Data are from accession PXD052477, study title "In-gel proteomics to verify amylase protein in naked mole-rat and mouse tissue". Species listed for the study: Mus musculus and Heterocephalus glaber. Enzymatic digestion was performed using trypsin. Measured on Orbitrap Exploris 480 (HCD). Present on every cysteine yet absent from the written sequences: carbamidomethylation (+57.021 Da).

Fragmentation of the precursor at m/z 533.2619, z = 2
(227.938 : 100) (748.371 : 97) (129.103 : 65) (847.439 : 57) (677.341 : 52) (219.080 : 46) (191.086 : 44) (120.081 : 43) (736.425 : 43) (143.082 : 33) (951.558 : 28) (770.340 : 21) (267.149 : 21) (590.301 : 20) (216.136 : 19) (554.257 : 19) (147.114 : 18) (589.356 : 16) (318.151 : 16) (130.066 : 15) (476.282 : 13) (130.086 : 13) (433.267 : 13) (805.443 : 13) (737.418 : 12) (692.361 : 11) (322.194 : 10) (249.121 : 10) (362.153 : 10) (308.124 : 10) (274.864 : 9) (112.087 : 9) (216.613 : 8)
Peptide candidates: {"SMVASWTQR": "99%"}
Chemical formula: C45H72N14O14S; Theoretical neutral mass: 1064.5073 Da; Share of listed intensity explained: 37%; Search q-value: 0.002; Protein: Ribosyldihydronicotinamide dehydrogenase [quinone] (Nqo2, A0AAX6PBJ2); Species: Heterocephalus glaber; Measured neutral mass: 1064.509 Da; Order not fixed by the main ion series: S1-M2, W6-R9
Matched peaks:
112.087,Imm-R-NH3
191.086,a2
219.080,b2
318.151,b3
590.301,y4
677.341,y5
748.371,y6
847.439,y7
Probably co-isolated: ISKFTEVLK [z=2] - y1 147.114, b4 476.282, y5 589.356, y6 736.425, b7 805.443